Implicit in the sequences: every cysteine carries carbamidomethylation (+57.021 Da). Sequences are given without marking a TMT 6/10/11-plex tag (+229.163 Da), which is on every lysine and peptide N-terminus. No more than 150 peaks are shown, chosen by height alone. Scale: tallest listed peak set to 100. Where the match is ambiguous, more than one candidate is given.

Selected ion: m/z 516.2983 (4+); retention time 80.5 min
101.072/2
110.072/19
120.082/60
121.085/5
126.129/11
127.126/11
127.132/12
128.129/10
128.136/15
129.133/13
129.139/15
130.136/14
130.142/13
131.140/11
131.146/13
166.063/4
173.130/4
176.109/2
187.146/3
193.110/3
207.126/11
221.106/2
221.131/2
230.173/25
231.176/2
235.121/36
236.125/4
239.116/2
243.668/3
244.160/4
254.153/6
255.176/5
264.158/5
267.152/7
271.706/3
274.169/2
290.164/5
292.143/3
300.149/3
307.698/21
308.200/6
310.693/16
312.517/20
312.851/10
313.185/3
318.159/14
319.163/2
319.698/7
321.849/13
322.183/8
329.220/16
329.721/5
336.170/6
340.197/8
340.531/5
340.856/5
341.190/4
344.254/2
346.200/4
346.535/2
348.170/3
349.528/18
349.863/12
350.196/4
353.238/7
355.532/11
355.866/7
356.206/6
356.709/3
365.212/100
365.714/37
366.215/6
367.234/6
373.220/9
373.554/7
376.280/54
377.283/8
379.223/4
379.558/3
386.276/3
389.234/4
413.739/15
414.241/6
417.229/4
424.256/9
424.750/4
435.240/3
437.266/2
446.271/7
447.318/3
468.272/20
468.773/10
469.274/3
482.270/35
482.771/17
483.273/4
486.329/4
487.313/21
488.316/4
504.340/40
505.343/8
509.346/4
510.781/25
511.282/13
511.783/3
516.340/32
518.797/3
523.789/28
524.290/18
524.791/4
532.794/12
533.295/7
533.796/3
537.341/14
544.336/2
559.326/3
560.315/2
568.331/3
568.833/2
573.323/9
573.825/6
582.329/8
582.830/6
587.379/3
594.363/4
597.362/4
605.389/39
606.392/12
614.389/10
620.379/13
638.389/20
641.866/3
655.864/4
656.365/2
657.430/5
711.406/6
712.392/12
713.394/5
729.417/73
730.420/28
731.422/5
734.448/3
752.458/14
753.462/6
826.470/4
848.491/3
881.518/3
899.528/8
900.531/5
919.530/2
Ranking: {"RLDDPHTVFFTQK": "99%"}
Modified residues: only the fixed ones
Theoretical neutral mass: 2061.1413 Da
Protein: Carboxyl-terminal protease (Dhaf_4427, B8FVN0)
Location: 75-87
Taxon: Desulfitobacterium hafniense
Measured neutral mass: 2061.164 Da
Residues whose order the peaks leave open: L2-D3
Fragment annotation: imm. Q (101.07) | imm. H (110.07) | imm. F (120.08) | imm. F isotope (121.09) | reporter ion (126.13) | reporter ion (127.13) | reporter ion (127.13) | reporter ion (128.13) | reporter ion (128.14) | reporter ion (129.13) | reporter ion (129.14) | reporter ion (130.14) | reporter ion (130.14) | reporter ion (131.14) | reporter ion (131.15) | internal PH-CO (207.13) | internal HT-H2O (221.11) | intact tag (230.17) | intact tag isotope (231.18) | internal PH (235.12) | internal PH isotope (236.13) | internal HT (239.12) | y2-NH3^2 (244.16) | b3^2 (307.70) | b3^2 isotope (308.20) | internal PHT-H2O (318.16) | internal PHT-H2O isotope (319.16) | b6^3 (321.85) | b6^3 isotope (322.18) | internal PHT (336.17) | b7^3 (355.53) | b7^3 isotope (355.87) | b4-H2O^2 (356.21) | b4-H2O^2 isotope (356.71) | b4^2 (365.21) | b4^2 isotope (365.71) | b4^2 2nd isotope (366.22) | y1 (376.28) | y1 isotope (377.28) | b1 (386.28) | b5^2 (413.74) | b5^2 isotope (414.24) | internal PHTV (435.24) | b6^2 (482.27) | b6^2 isotope (482.77) | b6^2 2nd isotope (483.27) | y2-H2O (486.33) | y2-NH3 (487.31) | y2-NH3 isotope (488.32) | y2 (504.34) | y2 isotope (505.34) | b7-H2O^2 (523.79) | b7-H2O^2 isotope (524.29) | b7-H2O^2 2nd isotope (524.79) | b7^2 (532.79) | b7^2 isotope (533.30) | b7^2 2nd isotope (533.80) | b8-H2O^2 (573.32) | b8-H2O^2 isotope (573.83) | b8^2 (582.33) | b8^2 isotope (582.83) | y3-H2O (587.38) | b3-NH3 (597.36) | y3 (605.39) | y3 isotope (606.39) | b3 (614.39) | b9^2 (655.86) | b9^2 isotope (656.37) | b4-H2O (711.41) | b4-NH3 (712.39) | b4-NH3 isotope (713.39) | b4 (729.42) | b4 isotope (730.42) | b4 2nd isotope (731.42) | y4-H2O (734.45) | y4 (752.46) | y4 isotope (753.46) | b5 (826.47) | y5-H2O (881.52) | y5 (899.53) | y5 isotope (900.53)

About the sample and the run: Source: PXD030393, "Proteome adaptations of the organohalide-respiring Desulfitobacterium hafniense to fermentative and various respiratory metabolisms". The sample is from Desulfitobacterium hafniense DCB-2. Digest: trypsin. How were the spectra acquired? On Orbitrap Fusion Lumos, using HCD.